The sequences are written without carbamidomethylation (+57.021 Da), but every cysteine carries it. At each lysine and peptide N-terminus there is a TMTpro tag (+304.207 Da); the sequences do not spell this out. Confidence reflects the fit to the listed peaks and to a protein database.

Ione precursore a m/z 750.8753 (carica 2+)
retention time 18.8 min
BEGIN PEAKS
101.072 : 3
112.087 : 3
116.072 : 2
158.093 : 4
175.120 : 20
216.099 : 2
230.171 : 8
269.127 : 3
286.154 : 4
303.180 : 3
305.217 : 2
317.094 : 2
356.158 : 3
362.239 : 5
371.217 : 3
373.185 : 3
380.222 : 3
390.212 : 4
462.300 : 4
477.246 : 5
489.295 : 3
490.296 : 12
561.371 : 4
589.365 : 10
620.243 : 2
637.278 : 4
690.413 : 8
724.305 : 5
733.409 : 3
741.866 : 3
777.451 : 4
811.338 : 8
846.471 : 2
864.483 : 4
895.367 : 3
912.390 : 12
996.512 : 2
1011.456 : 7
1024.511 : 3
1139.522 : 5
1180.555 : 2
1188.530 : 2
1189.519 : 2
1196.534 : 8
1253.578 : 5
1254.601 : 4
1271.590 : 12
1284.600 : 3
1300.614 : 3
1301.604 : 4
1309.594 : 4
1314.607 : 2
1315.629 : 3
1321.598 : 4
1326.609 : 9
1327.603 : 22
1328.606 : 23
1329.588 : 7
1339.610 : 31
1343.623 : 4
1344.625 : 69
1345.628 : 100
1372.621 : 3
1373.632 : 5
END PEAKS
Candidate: GQVTSSCSSQR (prob. 0.99)
Explained intensity: 32%; Bond coverage: 10 of 10; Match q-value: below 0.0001; Observed mass: 1499.736 Da; Order taken from the database: none
Identified fragments:
BEGIN PEAKS
101.072 : 3 imm. Q
112.087 : 3 imm. R-NH3
116.072 : 2 ?
158.093 : 4 y1-NH3
175.120 : 20 y1
216.099 : 2 ?
230.171 : 8 ?
269.127 : 3 ?
286.154 : 4 y2-NH3
303.180 : 3 y2
305.217 : 2 whole tag
317.094 : 2 ?
356.158 : 3 ?
362.239 : 5 b1
371.217 : 3 ?
373.185 : 3 y3-NH3
380.222 : 3 ?
390.212 : 4 y3
462.300 : 4 a2
477.246 : 5 y4
489.295 : 3 ?
490.296 : 12 b2
561.371 : 4 a3
589.365 : 10 b3
620.243 : 2 y5-NH3
637.278 : 4 y5
690.413 : 8 b4
724.305 : 5 y6
733.409 : 3 ?
741.866 : 3 parent-H2O^2
777.451 : 4 b5
811.338 : 8 y7
846.471 : 2 b6-H2O
864.483 : 4 b6
895.367 : 3 y8-NH3
912.390 : 12 y8
996.512 : 2 a7
1011.456 : 7 y9
1024.511 : 3 b7
1139.522 : 5 y10
1180.555 : 2 b9-H2O
1188.530 : 2 ?
1189.519 : 2 ?
1196.534 : 8 ?
1253.578 : 5 ?
1254.601 : 4 ?
1271.590 : 12 ?
1284.600 : 3 ?
1300.614 : 3 ?
1301.604 : 4 ?
1309.594 : 4 b10-NH3
1314.607 : 2 ?
1315.629 : 3 ?
1321.598 : 4 ?
1326.609 : 9 ?
1327.603 : 22 ?
1328.606 : 23 ?
1329.588 : 7 ?
1339.610 : 31 ?
1343.623 : 4 ?
1344.625 : 69 ?
1345.628 : 100 ?
1372.621 : 3 ?
1373.632 : 5 ?
END PEAKS

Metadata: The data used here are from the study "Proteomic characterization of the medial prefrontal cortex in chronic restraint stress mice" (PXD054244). organism=Mus musculus. Sample conditions: material: medial prefrontal cortex. Protein digestion was performed with trypsin. Spectra from Orbitrap Fusion Lumos.